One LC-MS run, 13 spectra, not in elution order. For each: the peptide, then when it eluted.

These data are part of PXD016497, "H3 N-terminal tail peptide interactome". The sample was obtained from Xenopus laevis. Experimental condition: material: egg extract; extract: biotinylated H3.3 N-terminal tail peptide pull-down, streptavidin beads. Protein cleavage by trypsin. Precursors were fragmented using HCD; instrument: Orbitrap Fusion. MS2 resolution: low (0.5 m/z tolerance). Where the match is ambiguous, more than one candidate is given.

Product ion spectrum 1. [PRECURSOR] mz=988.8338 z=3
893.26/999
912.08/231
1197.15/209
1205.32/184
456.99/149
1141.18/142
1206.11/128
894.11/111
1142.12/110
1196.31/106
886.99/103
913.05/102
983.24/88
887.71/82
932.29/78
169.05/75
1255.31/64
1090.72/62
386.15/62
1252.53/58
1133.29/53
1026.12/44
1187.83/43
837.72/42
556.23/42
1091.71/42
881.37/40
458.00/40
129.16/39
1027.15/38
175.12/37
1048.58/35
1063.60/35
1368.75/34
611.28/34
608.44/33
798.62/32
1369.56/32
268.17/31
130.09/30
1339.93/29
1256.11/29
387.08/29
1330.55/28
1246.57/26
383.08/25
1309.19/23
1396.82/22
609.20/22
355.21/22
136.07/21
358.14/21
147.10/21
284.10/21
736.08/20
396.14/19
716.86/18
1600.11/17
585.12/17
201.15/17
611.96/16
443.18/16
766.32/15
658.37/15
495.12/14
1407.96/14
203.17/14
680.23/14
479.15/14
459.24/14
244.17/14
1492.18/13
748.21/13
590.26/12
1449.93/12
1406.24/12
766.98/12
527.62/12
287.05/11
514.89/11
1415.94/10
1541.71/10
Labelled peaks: y1 (175.12), a3 (358.14), b3 (386.15), b4 (456.99), b4 13C (458.00), b5 (556.23), y16^3 (608.44), y10^2 (611.28), y24-H2O^3 (886.99), y24^3 (893.26), y16^2 or b17-H2O^2 (912.08), y18^2 (1026.12), y19^2 (1090.72), y20^2 (1141.18), b22^2 (1197.15), y21^2 (1205.32)
Leading candidate: (ac)-MDPAVQTELDGESLSQPGRLPERLQR (near certain)
RT (min): 71.7

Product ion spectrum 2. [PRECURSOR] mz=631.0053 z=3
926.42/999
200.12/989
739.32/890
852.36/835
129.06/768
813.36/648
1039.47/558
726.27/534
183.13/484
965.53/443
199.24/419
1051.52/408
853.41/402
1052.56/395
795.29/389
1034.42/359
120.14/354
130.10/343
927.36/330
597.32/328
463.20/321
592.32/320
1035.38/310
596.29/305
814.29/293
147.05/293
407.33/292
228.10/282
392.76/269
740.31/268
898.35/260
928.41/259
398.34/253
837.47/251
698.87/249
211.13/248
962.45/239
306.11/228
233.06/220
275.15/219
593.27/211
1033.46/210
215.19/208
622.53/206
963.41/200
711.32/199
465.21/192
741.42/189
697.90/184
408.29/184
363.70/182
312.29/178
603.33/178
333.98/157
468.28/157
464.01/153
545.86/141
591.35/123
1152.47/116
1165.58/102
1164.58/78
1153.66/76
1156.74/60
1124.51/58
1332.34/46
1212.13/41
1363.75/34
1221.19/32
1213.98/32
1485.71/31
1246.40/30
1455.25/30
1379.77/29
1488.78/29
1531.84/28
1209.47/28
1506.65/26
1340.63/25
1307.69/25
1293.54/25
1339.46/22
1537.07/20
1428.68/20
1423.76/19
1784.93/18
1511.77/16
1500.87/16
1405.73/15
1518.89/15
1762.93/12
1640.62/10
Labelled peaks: imm(F) (120.14), y1-H2O (129.06), y1 (147.05), y2 (275.15), b6^2 (363.70), b7-H2O^2 (398.34), b7^2 (407.33), y4 (463.20), b4 (468.28), y5 (592.32), b5 (597.32), b6 (726.27), y6 (739.32), y6 13C (740.31), b7-H2O (795.29), b7 (813.36), b7 13C (814.29), y7 (852.36), y7 13C (853.41), b8 (926.42), b8 13C (927.36), y8 (965.53), b9 (1039.47), b10 (1152.47), b10 13C (1153.66), y10 (1165.58), y12 (1423.76), b12 (1428.68), b13 (1485.71)
Leading candidate: DRPVEESLLLFEGMKK (near certain)
RT (min): 63.1

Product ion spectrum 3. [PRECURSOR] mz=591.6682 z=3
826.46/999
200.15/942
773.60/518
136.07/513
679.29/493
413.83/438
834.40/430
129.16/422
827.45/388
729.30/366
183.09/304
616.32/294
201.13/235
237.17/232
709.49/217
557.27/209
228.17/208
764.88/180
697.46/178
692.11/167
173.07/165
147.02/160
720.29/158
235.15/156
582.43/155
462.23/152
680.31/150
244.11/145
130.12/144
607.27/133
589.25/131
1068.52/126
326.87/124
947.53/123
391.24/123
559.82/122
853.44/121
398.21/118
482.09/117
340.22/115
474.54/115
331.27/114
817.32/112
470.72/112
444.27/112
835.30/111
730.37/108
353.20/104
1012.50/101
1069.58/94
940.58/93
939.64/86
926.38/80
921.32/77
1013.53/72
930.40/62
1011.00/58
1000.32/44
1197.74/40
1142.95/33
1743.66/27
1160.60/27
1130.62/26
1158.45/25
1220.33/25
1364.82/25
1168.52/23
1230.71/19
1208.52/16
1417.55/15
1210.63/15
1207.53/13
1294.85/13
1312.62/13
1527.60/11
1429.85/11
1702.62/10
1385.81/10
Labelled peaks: y1-H2O (129.16), imm(Y) (136.07), y1 (147.02), a2 (200.15), b2 (228.17), b6^2 (353.20), b3 (391.24), y7^2 (413.83), b4-H2O (444.27), b4 (462.23), y8^2 (470.72), b8^2 (474.54), y5 (616.32), y12^2 (692.11), y6 (729.30), y6 13C (730.37), y13-NH3^2 or y13-H2O^2 (764.88), y13^2 (773.60), b7-NH3 (817.32), y7 (826.46), y7 13C (827.45), b7 (834.40), b7 13C (835.30), b8-NH3 (930.40), y8 (939.64), b8 (947.53), y9 (1068.52), y9 13C (1069.58), b11-H2O (1210.63), y12-H2O (1364.82)
Leading candidate: NLYADKEIPLALREK (near certain)
RT (min): 39.5

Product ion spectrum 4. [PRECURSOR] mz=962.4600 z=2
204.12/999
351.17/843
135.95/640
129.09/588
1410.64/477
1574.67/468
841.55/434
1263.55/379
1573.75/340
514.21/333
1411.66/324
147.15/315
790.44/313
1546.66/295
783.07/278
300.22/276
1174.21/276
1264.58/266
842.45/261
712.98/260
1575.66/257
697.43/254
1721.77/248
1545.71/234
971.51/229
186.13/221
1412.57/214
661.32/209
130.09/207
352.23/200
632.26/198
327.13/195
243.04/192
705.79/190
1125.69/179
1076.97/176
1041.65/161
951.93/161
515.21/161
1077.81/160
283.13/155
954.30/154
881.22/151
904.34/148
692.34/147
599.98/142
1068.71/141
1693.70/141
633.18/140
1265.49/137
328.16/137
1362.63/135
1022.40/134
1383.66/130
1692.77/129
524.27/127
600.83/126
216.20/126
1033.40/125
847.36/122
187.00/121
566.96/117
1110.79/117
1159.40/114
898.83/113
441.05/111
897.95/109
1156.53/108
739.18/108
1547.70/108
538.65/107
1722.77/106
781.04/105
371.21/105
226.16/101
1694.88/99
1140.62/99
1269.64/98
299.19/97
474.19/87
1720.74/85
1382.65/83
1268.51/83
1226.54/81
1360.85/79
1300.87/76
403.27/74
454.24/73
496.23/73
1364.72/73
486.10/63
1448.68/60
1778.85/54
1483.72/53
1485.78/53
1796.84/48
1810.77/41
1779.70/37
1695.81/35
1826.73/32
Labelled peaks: y1-H2O (129.09), imm(Y) (135.95), y1 (147.15), y2-H2O (186.13), y2 (204.12), b2 (243.04), b3 (300.22), y3 (351.17), y3 13C (352.23), a4 (371.21), y4-H2O (496.23), y4 (514.21), b11^2 (632.26), y5 (661.32), b12^2 (705.79), y6 (790.44), y14^2 (841.55), b8 (904.34), b9 (1033.40), b11 (1263.55), b11 13C (1264.58), y11 (1362.63), a12 (1382.65), b12 (1410.64), b12 13C (1411.66), a13 (1545.71), b13 (1573.75), a14 (1692.77), b14 (1720.74), y15 (1810.77)
Leading candidate: IEGVYARDETEFYFGK (near certain)
RT (min): 54.6

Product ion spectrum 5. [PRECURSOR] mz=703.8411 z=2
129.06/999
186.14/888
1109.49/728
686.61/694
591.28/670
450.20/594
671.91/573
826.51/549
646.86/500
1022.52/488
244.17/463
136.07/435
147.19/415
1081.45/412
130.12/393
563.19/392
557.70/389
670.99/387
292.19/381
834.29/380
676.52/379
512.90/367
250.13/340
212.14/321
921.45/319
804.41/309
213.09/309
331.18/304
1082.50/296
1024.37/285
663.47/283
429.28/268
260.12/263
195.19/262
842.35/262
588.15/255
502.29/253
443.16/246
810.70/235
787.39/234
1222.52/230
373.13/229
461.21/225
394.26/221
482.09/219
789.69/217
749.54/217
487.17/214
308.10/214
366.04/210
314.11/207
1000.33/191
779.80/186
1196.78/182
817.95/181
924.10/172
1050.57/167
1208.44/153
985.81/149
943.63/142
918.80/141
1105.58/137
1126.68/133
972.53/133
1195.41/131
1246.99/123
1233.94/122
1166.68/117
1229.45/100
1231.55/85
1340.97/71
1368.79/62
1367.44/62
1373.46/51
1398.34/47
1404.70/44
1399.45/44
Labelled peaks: y1-H2O (129.06), imm(Y) (136.07), y1 (147.19), b2-NH3 (195.19), b2 (212.14), y2 (250.13), b3-H2O (308.10), b4-NH3 (366.04), y4 (450.20), y9^2 (512.90), b6-H2O (563.19), y12^2 (646.86), y6 (663.47), y7 (826.51), y9 (1024.37), y10 (1081.45), y10 13C (1082.50), y11 (1195.41)
Leading candidate: NPNGPTYNVSICK (near certain)
RT (min): 33.2

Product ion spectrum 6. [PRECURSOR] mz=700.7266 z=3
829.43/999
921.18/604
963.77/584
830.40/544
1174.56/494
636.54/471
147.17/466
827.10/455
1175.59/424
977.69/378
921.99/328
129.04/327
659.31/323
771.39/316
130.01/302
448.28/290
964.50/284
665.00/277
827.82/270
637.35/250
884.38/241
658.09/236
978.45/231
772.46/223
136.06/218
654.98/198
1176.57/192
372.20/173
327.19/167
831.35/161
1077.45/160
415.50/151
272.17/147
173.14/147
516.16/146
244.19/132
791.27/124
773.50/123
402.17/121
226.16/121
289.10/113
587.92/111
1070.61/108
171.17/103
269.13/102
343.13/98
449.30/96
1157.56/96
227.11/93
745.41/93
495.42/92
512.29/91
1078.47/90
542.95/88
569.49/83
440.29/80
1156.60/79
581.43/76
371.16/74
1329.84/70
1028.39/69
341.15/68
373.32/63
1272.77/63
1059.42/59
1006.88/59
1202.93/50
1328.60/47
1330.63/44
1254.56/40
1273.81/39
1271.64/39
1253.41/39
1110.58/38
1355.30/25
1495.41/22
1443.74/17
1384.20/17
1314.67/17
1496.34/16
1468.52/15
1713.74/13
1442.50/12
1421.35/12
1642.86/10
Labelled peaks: y1-H2O (129.04), y1 (147.17), b2-NH3 (269.13), a3 (371.16), b7^2 (415.50), y4 (448.28), y4 13C (449.30), b4 or b9^2 (512.29), y11^2 (587.92), y12^2 (636.54), b5 (659.31), y13^2 (665.00), b15^2 (827.10), b7 (829.43), b7 13C (830.40), b17^2 (921.18), b18^2 (977.69), y10 (1077.45), y10 13C (1078.47), b10 (1110.58), y11-H2O (1156.60), y11-NH3 (1157.56), y11 (1174.56), y11 13C (1175.59), y12-NH3 (1254.56), y12 (1271.64), y13 (1328.60)
Leading candidate: ERIIFIGPPSSAIRDMGIK (near certain)
RT (min): 64.5

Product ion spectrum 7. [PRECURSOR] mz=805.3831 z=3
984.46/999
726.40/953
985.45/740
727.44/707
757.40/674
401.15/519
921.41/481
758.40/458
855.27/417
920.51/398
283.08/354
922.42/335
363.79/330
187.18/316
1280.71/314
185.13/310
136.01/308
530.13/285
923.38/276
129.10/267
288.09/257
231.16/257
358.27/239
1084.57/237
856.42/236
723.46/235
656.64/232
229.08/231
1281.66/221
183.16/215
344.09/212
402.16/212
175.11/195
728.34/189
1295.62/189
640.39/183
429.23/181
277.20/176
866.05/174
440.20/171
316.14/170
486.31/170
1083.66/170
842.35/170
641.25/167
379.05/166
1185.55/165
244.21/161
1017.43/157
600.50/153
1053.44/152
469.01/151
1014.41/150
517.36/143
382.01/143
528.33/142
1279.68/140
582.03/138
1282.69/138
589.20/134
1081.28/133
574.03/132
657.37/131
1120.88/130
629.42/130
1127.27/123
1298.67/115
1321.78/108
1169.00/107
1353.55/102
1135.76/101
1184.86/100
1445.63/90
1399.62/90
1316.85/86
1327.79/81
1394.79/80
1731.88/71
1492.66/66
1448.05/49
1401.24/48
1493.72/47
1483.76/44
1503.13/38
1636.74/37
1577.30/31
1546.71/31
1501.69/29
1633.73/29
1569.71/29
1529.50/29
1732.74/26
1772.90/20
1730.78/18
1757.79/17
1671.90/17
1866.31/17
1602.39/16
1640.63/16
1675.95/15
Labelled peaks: y1 (175.11), b2 (229.08), y2 (288.09), a3 (316.14), b3 (344.09), y6^2 (363.79), y3 or b4 (401.15), b5 (530.13), y5 (629.42), b12-H2O^2 (657.37), y6 (726.40), y7 (855.27), y7 13C (856.42), y8 (984.46), y8 13C (985.45), y9 (1083.66), y19-H2O^2 (1084.57), b20^2 (1120.88), y11 (1298.67), y12 (1399.62), y13-NH3 (1483.76)
Leading candidate: (ac)-ADDGEQQQTTNTVEEPLDLIR (near certain)
RT (min): 96.3

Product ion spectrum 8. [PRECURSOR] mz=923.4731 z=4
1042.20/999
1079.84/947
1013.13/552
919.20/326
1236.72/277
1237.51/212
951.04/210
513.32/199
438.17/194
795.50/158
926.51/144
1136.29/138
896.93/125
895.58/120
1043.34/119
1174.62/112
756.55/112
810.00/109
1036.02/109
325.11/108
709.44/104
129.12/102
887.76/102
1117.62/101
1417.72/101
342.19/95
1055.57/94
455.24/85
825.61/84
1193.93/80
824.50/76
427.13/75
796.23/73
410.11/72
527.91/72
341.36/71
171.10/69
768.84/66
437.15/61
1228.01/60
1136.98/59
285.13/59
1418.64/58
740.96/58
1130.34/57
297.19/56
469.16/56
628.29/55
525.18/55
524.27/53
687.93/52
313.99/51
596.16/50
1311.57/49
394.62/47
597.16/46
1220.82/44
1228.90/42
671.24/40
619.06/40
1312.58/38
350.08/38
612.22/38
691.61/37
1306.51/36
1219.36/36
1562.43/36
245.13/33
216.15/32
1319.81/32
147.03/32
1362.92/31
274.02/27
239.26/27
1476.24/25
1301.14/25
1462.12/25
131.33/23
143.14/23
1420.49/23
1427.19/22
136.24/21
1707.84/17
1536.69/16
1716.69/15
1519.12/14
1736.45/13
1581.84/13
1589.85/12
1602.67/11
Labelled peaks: imm(Y) (136.24), b2 (171.10), b3 (285.13), b4-NH3 or y3-H2O (325.11), b4 (342.19), b5-NH3 or y4-H2O (438.17), b5 (455.24), y5 (513.32), y10^2 (527.91), y6 (628.29), y13^2 (709.44), y7 (756.55), y15^2 (795.50), b9-NH3 (824.50), y25^3 (896.93), parent-H2O^4 (919.20), y9 (926.51), y26^3 (951.04), y28^3 (1013.13), y29-H2O^3 (1036.02), y29^3 (1042.20), y30^3 (1079.84), y31^3 (1117.62), y32^3 (1136.29), y11-NH3 or y33^3 (1174.62), y23^2 (1236.72), y13 (1417.72), y13 13C (1418.64), y29^2 (1562.43), y15 (1589.85)
Leading candidate: LGNGLLSGEYSKPALEKDNDTAPEHKGLQDGIAPR (near certain)
RT (min): 41.2

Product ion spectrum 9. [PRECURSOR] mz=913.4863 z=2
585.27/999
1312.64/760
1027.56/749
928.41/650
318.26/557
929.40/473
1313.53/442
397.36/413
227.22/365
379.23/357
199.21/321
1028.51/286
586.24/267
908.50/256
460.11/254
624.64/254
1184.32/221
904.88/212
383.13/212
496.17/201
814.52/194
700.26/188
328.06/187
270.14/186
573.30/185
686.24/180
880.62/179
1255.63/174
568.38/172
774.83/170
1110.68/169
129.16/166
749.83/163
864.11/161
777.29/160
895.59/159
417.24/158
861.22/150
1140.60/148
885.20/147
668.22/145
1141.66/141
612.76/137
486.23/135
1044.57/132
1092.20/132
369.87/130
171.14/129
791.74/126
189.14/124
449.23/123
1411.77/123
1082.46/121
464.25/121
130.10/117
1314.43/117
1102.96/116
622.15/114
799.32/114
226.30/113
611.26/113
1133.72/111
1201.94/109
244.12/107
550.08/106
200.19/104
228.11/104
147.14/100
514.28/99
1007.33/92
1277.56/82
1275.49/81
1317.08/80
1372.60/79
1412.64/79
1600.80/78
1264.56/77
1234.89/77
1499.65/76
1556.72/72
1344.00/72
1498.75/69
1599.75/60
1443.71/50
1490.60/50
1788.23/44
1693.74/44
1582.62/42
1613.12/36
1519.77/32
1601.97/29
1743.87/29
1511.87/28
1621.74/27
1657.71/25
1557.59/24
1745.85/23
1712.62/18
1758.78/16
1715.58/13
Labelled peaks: y1-H2O (129.16), y1 (147.14), a2 (199.21), b2 (227.22), y2-NH3 (244.12), y3 (318.26), b3 (328.06), b4-H2O (397.36), y4 (417.24), a5 (486.23), b5-H2O (496.17), b5 (514.28), y6-NH3 (568.38), y6 (585.27), y6 13C (586.24), b7-H2O (668.22), b7 (686.24), y7 (700.26), y15^2 (749.83), b8 (799.32), y8 (814.52), b9-H2O (880.62), y9 (928.41), y9 13C (929.40), y10 (1027.56), y10 13C (1028.51), y11 (1140.60), y12 (1255.63), y13 (1312.64), y13 13C (1313.53), y14 (1411.77), y14 13C (1412.64), b15-H2O (1490.60), y15 (1498.75), y15 13C (1499.65), y16-NH3 (1582.62), y16 (1599.75)
Leading candidate: LITSVGDIVNNDPAVGNK (near certain)
RT (min): 62.0

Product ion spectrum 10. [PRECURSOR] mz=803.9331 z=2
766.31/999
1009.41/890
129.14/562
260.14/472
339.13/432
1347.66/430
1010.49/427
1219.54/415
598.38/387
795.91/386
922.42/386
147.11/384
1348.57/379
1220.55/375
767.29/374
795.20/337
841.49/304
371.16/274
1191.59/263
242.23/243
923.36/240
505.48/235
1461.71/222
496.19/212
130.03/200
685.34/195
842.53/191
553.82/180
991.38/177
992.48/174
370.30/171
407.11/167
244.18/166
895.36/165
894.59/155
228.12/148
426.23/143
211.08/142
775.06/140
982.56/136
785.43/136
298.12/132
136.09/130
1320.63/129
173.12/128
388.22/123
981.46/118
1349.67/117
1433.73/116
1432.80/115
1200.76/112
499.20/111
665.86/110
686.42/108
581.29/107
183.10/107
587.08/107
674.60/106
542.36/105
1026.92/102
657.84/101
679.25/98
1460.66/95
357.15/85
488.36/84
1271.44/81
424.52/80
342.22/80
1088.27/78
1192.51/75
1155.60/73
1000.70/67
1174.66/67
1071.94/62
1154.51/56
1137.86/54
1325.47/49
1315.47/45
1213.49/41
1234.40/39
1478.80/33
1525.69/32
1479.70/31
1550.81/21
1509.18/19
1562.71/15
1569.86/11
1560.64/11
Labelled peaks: a1 (129.14), imm(Y) (136.09), y1 (147.11), b2 (244.18), y2 (260.14), y3-H2O (370.30), y3-NH3 (371.16), y3 (388.22), b3 (407.11), b10^2 (553.82), y5-NH3 (581.29), y5 (598.38), y6 (685.34), y6 13C (686.42), b6 (766.31), b6 13C (767.29), parent-H2O^2 (795.20), parent-NH3^2 (795.91), y8 (841.49), y8 13C (842.53), b8 (922.42), b8 13C (923.36), a9 (981.46), b9-H2O (991.38), b9 (1009.41), b9 13C (1010.49), a11 (1191.59), y11 (1200.76), b11 (1219.54), b11 13C (1220.55), b12 (1347.66), b12 13C (1348.57), y13-H2O or a13 (1432.80), y13-NH3 (1433.73), b13 (1460.66)
Leading candidate: RSYPFDGVSPLQLK (near certain)
RT (min): 56.6

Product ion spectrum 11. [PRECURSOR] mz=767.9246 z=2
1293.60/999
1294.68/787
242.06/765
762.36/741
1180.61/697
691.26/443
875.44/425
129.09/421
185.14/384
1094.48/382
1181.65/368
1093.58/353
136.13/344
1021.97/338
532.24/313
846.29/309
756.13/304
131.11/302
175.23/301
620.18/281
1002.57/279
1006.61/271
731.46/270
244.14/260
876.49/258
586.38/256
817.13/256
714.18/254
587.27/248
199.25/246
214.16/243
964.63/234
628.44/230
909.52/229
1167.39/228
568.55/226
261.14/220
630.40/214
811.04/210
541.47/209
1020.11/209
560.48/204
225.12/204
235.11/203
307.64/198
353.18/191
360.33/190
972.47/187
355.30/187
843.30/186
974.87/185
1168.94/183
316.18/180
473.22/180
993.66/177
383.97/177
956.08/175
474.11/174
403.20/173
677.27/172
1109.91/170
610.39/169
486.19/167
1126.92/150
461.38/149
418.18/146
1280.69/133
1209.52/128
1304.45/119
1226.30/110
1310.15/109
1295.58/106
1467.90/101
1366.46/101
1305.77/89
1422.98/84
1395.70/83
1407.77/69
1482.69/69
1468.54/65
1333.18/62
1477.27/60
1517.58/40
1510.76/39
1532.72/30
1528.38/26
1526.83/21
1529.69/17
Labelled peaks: y1 (175.23), a2 (214.16), b2-NH3 (225.12), b2 (242.06), b3 (355.30), y4 (473.22), y5 (620.18), y6 (691.26), y7 (762.36), y8 (875.44), y8 13C (876.49), y9 (1006.61), y10 (1093.58), y11 (1180.61), y11 13C (1181.65), y12 (1293.60), y12 13C (1294.68)
Leading candidate: IQLSSMIAAFQVAR (near certain)
RT (min): 91.3

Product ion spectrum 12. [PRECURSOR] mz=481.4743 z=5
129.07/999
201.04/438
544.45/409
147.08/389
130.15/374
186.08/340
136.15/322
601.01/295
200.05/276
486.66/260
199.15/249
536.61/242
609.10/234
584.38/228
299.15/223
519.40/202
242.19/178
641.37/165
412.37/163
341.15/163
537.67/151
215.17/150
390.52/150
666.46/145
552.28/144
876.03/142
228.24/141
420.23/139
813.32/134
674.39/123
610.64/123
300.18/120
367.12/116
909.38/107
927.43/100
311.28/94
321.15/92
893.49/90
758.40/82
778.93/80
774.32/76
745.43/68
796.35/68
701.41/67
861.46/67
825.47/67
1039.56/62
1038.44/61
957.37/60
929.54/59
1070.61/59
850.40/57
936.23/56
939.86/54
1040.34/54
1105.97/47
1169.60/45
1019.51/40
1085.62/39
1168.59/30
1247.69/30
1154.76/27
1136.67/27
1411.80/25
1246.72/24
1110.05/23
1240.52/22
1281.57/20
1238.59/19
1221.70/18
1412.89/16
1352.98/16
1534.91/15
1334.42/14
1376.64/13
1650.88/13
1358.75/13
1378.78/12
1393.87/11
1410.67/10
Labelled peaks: y1-H2O (129.07), y1 (147.08), y2-H2O (242.19), b3 (299.15), y5^2 (321.15), y10^3 (390.52), b4 (412.37), y14^3 (552.28), y5 (641.37), y7 (813.32), y15^2 (876.03), y8-H2O (909.38), y8 (927.43), y16^2 (939.86), y9-NH3 (1038.44), y19^2 (1110.05), y20-H2O^2 (1136.67), y10 (1168.59), y11 (1281.57), y12 (1410.67)
Leading candidate: IANLLKPDKEIIQNGDHMIIK (near certain)
RT (min): 49.6

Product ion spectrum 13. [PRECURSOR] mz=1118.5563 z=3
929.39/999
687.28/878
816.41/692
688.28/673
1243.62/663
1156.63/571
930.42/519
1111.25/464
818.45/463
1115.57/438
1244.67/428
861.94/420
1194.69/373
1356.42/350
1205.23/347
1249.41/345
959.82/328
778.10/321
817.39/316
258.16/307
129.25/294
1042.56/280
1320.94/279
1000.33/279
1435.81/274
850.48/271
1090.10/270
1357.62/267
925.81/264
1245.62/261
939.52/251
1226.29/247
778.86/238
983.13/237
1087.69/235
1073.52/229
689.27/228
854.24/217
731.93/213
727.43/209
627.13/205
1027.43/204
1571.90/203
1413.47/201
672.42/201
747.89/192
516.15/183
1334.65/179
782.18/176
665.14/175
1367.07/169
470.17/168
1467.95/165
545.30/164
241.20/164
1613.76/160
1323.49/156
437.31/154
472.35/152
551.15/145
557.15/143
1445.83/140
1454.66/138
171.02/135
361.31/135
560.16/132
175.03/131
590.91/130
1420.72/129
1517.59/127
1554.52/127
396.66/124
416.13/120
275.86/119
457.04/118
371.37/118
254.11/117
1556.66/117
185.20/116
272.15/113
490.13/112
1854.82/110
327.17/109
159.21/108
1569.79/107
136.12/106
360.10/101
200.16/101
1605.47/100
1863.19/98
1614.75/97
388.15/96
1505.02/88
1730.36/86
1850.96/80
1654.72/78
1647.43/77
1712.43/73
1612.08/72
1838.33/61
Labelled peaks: y3^2 (159.21), y1 (175.03), b5^2 (258.16), a3 (272.15), y4 (388.15), y7 (687.28), b13^2 (727.43), b14^2 (778.10), y8 (816.41), y8 13C (817.39), b16-H2O^2 (861.94), y9 (929.39), y9 13C (930.42), y10 (1042.56), y11 (1156.63), b11 (1194.69), y12 (1243.62), y12 13C (1244.67), b24^2 (1334.65), y15 (1613.76), y15 13C (1614.75)
Leading candidate: EGISQEALHTQMQTSVQEISNLIEPMAAAAR (near certain)
RT (min): 104.0